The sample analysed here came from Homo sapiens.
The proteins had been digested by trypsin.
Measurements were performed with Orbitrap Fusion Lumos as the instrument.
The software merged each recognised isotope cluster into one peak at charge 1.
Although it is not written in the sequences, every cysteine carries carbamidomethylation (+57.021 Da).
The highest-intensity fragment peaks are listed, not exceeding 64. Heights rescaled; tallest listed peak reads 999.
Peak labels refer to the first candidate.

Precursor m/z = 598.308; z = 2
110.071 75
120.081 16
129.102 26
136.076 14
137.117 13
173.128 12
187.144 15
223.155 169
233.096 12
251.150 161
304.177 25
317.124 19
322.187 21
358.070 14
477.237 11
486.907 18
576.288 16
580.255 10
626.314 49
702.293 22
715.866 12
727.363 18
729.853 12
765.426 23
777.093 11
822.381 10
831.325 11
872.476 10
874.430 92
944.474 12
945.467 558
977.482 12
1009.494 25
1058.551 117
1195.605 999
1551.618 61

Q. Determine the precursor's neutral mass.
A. Multiplying (m/z − 1.00728) by 2 gives a neutral mass of 1194.601 Da.

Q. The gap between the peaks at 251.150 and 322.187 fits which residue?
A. The gap amounts to 71.037; the matching residue is alanine (A) at residue mass 71.037.

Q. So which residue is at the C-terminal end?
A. Arginine (R)

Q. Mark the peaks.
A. 626.314 (y5), 727.363 (y6 +T), 874.430 (y7 +F), 945.467 (y8 +A), 1058.551 (y9 +I), 251.150 (b2 +HI), 322.187 (b3 +A), 304.177 (b3-H2O), 223.155 (a2), 1195.605 (precursor), 110.071 (imm(H)), 120.081 (imm(F))

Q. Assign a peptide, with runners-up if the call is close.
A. HIAFTPESQR[Label:13C(6)15N(4)] [99%]